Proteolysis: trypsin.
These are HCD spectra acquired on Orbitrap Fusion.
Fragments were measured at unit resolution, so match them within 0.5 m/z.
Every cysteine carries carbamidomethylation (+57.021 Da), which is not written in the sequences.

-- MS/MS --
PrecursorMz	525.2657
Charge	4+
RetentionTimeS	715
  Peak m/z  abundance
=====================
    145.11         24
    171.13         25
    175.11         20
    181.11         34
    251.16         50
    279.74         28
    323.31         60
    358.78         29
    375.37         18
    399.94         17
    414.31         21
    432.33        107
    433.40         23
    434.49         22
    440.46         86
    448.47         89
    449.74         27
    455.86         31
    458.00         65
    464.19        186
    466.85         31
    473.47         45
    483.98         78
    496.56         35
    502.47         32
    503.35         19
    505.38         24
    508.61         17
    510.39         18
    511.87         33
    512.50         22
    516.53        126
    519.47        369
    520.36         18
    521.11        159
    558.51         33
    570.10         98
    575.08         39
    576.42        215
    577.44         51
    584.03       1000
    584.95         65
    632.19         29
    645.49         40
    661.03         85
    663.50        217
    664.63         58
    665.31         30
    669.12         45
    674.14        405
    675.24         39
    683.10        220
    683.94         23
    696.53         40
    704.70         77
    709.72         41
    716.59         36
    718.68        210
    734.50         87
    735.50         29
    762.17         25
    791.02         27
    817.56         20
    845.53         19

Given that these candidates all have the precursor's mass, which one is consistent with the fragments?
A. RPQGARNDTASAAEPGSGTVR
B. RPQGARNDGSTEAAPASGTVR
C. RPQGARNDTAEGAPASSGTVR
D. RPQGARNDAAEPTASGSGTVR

Result: D, RPQGARNDAAEPTASGSGTVR. A count of matched b and y ions gives 13 for A, 10 for B, 11 for C and 21 for D.

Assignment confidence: 99%
Fragment ions: 375.37 is y3, 414.31 is y4-18, 432.33 is y4, 433.40 is y4 13C, 448.47 is b8(2+), 466.85 is y10(2+), 510.39 is b5, 519.47 is y5 or b10(2+), 521.11 is parent-18(4+), 576.42 is y6, 577.44 is y6 13C, 584.03 is b11(2+), 663.50 is y7, 664.63 is y7 13C, 674.14 is b13-18(2+), 683.10 is b13(2+), 718.68 is b14(2+), 734.50 is y8, 735.50 is y8 13C, 762.17 is b15(2+), 817.56 is y9-18